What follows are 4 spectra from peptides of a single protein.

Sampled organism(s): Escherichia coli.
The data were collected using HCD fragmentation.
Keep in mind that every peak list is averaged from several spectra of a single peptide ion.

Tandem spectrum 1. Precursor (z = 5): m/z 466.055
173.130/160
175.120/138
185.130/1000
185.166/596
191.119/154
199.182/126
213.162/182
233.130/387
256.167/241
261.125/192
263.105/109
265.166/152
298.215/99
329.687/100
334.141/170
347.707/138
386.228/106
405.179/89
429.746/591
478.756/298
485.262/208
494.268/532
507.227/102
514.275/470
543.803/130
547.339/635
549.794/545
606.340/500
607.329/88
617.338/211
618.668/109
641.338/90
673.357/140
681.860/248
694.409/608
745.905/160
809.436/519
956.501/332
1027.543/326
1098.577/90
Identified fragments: y1 at 175.120, y4^2 at 265.166, y5^2 at 329.687, y6^2 at 386.228, y7^2 at 429.746, y8^2 at 494.268, y9^2 at 543.803, y10^2 at 617.338, y11^2 at 681.860, y12^2 at 745.905, y15^3 at 618.668, b2 at 213.162, y5-NH3 at 641.338, y8-H2O^2 at 485.262, y18-NH3^2 at 1098.577, a2 at 185.166
Likeliest peptide: LVPYYTVKEFVESLETPRR
Certainty: 99%
Runners-up: none close

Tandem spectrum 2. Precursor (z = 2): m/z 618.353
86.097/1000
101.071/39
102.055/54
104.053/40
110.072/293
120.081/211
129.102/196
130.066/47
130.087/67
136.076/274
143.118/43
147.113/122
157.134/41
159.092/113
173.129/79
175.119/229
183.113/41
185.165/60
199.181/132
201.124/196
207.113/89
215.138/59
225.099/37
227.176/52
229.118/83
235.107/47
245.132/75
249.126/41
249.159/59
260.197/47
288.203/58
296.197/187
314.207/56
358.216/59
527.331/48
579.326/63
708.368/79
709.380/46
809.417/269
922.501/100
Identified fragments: y1 at 175.119, y5 at 579.326, y6 at 708.368, y7 at 809.417, y8 at 922.501, b2 at 201.124, b3 at 314.207, b2-H2O at 183.113, b3-H2O at 296.197, a2 at 173.129, internal-LI-CO at 199.181, internal-IT at 215.138, internal-LI at 227.176, immonium L/I at 86.097, immonium E at 102.055, immonium F at 120.081, y6 isotope at 709.380
Likeliest peptide: LSLITESVFAR
Certainty: 99%
Runners-up: none close

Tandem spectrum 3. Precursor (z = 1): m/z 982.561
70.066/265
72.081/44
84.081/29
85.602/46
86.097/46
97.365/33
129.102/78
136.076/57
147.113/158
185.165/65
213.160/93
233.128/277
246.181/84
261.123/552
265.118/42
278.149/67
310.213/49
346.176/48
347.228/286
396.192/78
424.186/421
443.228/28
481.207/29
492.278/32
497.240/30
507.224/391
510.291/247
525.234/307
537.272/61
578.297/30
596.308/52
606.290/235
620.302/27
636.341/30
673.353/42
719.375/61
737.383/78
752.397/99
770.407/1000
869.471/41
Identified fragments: y1 at 147.113, y2 at 246.181, y3 at 347.228, y4 at 510.291, y5 at 673.353, y6 at 770.407, y7 at 869.471, b2 at 213.160, b3 at 310.213, b5 at 636.341, b6 at 737.383, y1-H2O at 129.102, y4-H2O at 492.278, y6-H2O at 752.397, b6-H2O at 719.375, a2 at 185.165, internal-PY-CO at 233.128, internal-PY at 261.123, internal-YT at 265.118, internal-PYY at 424.186, internal-PYYT at 525.234, immonium P at 70.066, immonium V at 72.081, immonium K-NH3 at 84.081, immonium L/I at 86.097, immonium Y at 136.076
Likeliest peptide: LVPYYTVK
Certainty: 99%
Runners-up: none close

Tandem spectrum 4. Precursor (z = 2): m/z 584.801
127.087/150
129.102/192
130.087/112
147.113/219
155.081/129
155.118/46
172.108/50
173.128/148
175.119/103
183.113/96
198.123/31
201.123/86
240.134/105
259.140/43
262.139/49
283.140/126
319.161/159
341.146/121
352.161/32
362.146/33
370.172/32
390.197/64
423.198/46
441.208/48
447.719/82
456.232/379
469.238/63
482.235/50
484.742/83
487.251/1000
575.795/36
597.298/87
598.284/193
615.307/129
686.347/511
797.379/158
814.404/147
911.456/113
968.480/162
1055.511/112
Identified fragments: y1 at 147.113, y2 at 262.139, y3 at 319.161, y4 at 390.197, y5 at 487.251, y6 at 615.307, y7 at 686.347, y8 at 814.404, y9 at 911.456, y9^2 at 456.232, y10 at 968.480, y10^2 at 484.742, y11 at 1055.511, b2 at 201.123, y1-H2O at 129.102, y1-NH3 at 130.087, y5-H2O at 469.238, y6-H2O at 597.298, y6-NH3 at 598.284, y8-NH3 at 797.379, y9-NH3^2 at 447.719, b2-H2O at 183.113, b3-H2O at 240.134, a2 at 173.128, precursor-H2O^2 at 575.795, internal-GP-CO at 127.087, internal-GP at 155.081, internal-GPQ at 283.140, internal-PAGD at 341.146, internal-SGPQ at 370.172
Likeliest peptide: LSGPQAQPAGDK
Certainty: 99%
Runners-up: none close

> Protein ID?
6-phosphogluconate dehydrogenase, decarboxylating (gnd, P00350).

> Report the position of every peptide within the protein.
LVPYYTVK (51-58), LVPYYTVKEFVESLETPRR (51-69), LSLITESVFAR (277-287), LSGPQAQPAGDK (303-314).

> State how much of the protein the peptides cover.
They cover 42 of 468 residues (9%).